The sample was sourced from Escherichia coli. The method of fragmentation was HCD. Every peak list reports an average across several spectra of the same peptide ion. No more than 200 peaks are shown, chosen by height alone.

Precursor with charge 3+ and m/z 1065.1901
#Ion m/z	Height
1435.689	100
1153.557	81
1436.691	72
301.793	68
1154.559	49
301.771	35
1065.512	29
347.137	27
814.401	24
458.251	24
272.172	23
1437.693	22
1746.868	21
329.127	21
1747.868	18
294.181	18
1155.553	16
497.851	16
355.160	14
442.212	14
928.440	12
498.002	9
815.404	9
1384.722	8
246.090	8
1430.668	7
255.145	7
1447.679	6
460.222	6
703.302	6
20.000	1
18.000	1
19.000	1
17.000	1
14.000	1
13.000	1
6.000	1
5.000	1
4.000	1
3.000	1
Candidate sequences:
1. MNTLPEQYANTALPTLPGQPQNPC[Carbamidomethyl]VWPR 90%
Modified residues: carbamidomethylation on C24; Matched intensity: 72%; Bond coverage: 9 of 27; Source protein: Bifunctional uridylyltransferase/uridylyl-removing enzyme (glnD, P27249); Protein positions: 1-28; Protein's organism: Escherichia coli; Order not fixed by the main ion series: M1-N2, P5-L13, P14-L16, P17-Q19, P20-Q21, N22-V25, P27-R28
Labelled peaks: 246.090 b2, 255.145 y2-NH3, 272.172 y2, 329.127 b3-H2O, 347.137 b3, 355.160 int. PEQ, 442.212 b4-H2O, 458.251 y3, 460.222 b4, 703.302 int. PEQYAN, 928.440 y7, 1153.557 y9, 1154.559 y9 M+1, 1155.553 y9 M+2, 1430.668 b13-NH3, 1435.689 y12, 1436.691 y12 M+1, 1437.693 y12 M+2, 1447.679 b13, 1746.868 y15, 1747.868 y15 M+1